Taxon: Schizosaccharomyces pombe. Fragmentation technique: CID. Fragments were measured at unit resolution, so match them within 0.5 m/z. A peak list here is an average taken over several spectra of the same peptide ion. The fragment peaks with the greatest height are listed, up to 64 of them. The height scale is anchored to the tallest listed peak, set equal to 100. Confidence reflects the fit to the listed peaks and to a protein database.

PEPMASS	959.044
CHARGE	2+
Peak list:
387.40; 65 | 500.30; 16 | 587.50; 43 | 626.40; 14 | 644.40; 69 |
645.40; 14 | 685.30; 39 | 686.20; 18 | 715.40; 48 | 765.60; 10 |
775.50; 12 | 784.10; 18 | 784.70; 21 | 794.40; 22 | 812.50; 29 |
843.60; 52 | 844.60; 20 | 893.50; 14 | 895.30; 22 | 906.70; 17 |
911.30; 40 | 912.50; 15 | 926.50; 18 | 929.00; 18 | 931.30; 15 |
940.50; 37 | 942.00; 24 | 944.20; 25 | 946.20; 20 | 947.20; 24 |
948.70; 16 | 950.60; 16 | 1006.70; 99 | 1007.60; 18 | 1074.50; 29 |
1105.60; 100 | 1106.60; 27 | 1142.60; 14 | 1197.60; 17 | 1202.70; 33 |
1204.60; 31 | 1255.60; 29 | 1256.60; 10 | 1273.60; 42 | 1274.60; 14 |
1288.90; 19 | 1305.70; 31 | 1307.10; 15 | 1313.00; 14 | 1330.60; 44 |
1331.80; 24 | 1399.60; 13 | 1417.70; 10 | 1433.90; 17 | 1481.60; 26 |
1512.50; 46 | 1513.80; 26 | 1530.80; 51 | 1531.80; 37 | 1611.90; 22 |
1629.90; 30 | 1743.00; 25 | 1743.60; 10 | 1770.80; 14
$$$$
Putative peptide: IADALQTVVYQAGSIVIR (secure)
Modifications: none | Elemental formula: C86H145N23O26 | Monoisotopic mass: 1916.0731 Da | Explained intensity: 69% | Backbone bonds with an ion: 13 of 17 | From protein: cAMP-dependent protein kinase regulatory subunit (cgs1, P36600) | Residues: 290-307
Peak assignments: 387.40 y(3); 500.30 y(4); 587.50 y(5); 644.40 y(6); 715.40 y(7); 843.60 y(8); 1006.70 y(9); 1105.60 y(10); 1204.60 y(11); 1305.70 y(12); 1433.90 y(13); 812.50 b(8); 911.30 b(9); 1074.50 b(10); 1202.70 b(11); 1273.60 b(12); 1330.60 b(13); 1417.70 b(14); 1530.80 b(15); 1629.90 b(16); 1743.00 b(17); 626.40 y(6)-18; 794.40 b(8)-18; 893.50 b(9)-18; 1255.60 b(12)-18; 1399.60 b(14)-18; 1513.80 b(15)-17; 1611.90 b(16)-18; 685.30 a(7); 645.40 y(6) M+1; 844.60 y(8) M+1; 1007.60 y(9) M+1; 1106.60 y(10) M+1; 1274.60 b(12) M+1; 1531.80 b(15) M+1